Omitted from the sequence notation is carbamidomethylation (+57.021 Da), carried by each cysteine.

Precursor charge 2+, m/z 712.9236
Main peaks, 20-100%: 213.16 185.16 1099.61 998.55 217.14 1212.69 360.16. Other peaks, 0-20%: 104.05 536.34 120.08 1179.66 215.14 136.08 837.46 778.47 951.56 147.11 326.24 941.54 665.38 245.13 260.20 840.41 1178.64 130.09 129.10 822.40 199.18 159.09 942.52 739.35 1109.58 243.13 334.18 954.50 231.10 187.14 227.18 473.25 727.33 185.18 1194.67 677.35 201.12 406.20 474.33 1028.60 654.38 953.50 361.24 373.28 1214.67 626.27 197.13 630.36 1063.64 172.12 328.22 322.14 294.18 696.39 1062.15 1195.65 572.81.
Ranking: {"VLLTGYLEYLIK": "99%"}
Molecular formula: C70H113N13O18
Precursor error: -0.0 ppm
Matched intensity: 65%
From protein: Kynureninase (KYNU, Q16719)
Species: Homo sapiens
Assigned peaks: [(147.11, "y1"), (260.20, "y2"), (373.28, "y3"), (536.34, "y4"), (665.38, "y5"), (778.47, "y6"), (941.54, "y7"), (998.55, "y8"), (1099.61, "y9"), (1212.69, "y10"), (213.16, "b2"), (326.24, "b3"), (129.10, "y1-H2O"), (130.09, "y1-NH3"), (1194.67, "y10-H2O"), (1195.65, "y10-NH3"), (654.38, "y11-H2O++"), (185.16, "a2"), (187.14, "int. LT-CO"), (197.13, "int. LT-H2O"), (199.18, "int. LL-CO"), (215.14, "int. LT"), (227.18, "int. LL"), (243.13, "int. LE"), (322.14, "int. TGY"), (334.18, "int. GYL"), (406.20, "int. YLE"), (136.08, "immonium Y")]

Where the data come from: In terms of species, the sample is from Homo sapiens. The sample: run type: fraction series; strain: MHCC97H; material: cells; health: hepatocellular carcinoma; method: Q Exactive, data-dependent LC-MS/MS; fraction: fraction 20. Method used for fragmentation: HCD.